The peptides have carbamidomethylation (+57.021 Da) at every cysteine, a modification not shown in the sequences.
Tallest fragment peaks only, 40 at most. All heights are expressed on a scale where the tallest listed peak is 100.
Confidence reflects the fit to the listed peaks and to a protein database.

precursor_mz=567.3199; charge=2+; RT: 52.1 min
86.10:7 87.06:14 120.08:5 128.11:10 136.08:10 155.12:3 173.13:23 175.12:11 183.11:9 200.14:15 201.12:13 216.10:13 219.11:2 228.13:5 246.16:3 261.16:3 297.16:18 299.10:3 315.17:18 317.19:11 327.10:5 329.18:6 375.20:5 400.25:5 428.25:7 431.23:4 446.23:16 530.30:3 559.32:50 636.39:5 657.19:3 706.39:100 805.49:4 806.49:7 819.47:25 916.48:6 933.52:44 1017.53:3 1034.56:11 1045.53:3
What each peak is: 175.12 = y1 +R; 246.16 = y2 +A; 317.19 = y3 +A; 446.23 = y4 +E; 559.32 = y5 +L; 706.39 = y6 +F; 819.47 = y7 +L; 933.52 = y8 +N; 1034.56 = y9 +T; 201.12 = b2 +VT; 315.17 = b3 +N; 428.25 = b4 +L; 1017.53 = y9-17; 183.11 = b2-18; 297.16 = b3-18; 173.13 = a2; 400.25 = a4; 200.14 = int NL-28; 216.10 = int TN; 228.13 = int NL; 261.16 = int LF; 329.18 = int TNL; 375.20 = int NLF; 86.10 = immonium L/I; 87.06 = immonium N; 120.08 = immonium F
Top hit: VTNLFLEAAR, confident
Precursor error: +1.0 ppm
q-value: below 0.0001
Measured neutral mass: 1132.625 Da
Residues whose order the peaks leave open: none

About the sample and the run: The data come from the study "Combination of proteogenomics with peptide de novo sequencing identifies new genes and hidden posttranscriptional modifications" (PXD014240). The sample analysed here came from Sordaria macrospora. Digestion enzyme: trypsin.